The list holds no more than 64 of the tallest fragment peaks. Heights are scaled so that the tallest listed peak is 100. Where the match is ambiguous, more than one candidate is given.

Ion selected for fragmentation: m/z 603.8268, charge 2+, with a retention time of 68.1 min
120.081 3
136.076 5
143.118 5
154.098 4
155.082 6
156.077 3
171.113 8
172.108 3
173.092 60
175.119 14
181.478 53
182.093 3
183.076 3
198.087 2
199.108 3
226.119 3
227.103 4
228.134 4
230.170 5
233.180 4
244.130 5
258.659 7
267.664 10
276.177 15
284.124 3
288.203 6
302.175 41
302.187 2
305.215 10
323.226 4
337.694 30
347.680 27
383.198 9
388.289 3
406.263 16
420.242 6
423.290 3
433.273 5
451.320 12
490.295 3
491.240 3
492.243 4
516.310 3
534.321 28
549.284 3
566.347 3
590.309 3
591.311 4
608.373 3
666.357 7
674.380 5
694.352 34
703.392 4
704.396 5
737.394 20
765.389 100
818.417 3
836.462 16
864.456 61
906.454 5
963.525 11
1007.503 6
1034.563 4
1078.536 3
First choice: [TMTpro]-TQC[Carbamidomethyl]AVVAGP
Probability correct: 99%
Modifications: a TMTpro tag on the N-terminus and carbamidomethylation on C3 | Formula: C45[13C]7H88N12[15N]2O16S | Precursor mass error: -0.7 ppm | Matched intensity: 54% | Bonds covered: 7 of 8 | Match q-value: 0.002 | Cleavage: one end was not made by the enzyme | Stretches of unproven order: G8-P9
Fragment matches:
m/z 765.39: b4
m/z 864.46: b5
m/z 173.09: y2
m/z 694.35: b3
m/z 534.32: b2
m/z 737.39: a4
m/z 836.46: a5
m/z 406.26: b1
m/z 963.53: b6
m/z 305.22: cleaved tag
m/z 171.11: internal AV
m/z 666.36: a3
m/z 155.08: y2-18
m/z 244.13: y3
m/z 143.12: internal AV-28
m/z 228.13: internal VAG
m/z 1034.56: b7
m/z 516.31: b2-18
m/z 226.12: y3-18

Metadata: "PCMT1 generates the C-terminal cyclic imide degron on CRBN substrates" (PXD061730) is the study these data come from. The study covers Homo sapiens and Mus musculus. Experimental condition: run type: fraction series; material: hippocampus; tmt channels: wild type and Crbn knockout mice (4 each); fraction: 7. Digest: trypsin. For these measurements the instrument was Orbitrap Eclipse and fragmentation was done by HCD.